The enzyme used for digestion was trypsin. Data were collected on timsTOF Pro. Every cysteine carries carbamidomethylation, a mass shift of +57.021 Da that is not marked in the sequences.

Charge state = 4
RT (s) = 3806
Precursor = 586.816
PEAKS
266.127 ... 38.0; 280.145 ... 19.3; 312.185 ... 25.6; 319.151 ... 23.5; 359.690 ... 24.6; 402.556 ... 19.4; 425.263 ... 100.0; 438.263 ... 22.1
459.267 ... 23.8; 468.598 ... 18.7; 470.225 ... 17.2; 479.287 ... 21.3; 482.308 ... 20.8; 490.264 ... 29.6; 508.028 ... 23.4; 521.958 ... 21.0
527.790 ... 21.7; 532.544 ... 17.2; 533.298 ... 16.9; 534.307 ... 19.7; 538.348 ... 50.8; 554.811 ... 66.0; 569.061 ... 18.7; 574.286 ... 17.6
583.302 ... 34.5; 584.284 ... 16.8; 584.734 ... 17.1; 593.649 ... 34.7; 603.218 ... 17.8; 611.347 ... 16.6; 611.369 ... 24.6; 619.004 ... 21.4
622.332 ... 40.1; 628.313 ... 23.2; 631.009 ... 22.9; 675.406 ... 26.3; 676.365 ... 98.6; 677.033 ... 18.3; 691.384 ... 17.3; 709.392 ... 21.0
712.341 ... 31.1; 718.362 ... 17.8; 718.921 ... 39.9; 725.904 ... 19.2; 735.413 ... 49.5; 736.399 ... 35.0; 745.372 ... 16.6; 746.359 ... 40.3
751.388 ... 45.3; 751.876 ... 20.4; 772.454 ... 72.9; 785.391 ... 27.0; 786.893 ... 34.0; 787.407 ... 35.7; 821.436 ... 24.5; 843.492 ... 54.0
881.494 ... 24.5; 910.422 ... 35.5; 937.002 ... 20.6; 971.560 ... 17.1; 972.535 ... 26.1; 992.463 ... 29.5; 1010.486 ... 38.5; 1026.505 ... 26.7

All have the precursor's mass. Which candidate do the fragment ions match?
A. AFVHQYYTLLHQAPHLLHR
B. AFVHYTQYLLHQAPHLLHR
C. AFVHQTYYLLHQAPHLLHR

A
b and y ions with a match: 17 for A, 13 for B and 15 for C.

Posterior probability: 0.99
Matched peaks:
266.127 internal-HQ
425.263 y3
479.287 y12+++
538.348 y4
554.811 y9++
569.061 y18++++
583.302 b5
611.347 y10++
675.406 y5
676.365 y16+++
709.392 y17+++
746.359 b6
751.388 b12++
772.454 y6
786.893 b13++
843.492 y7
881.494 y14++
937.002 y15-NH3++
971.560 y8
992.463 b8-H2O
1010.486 b8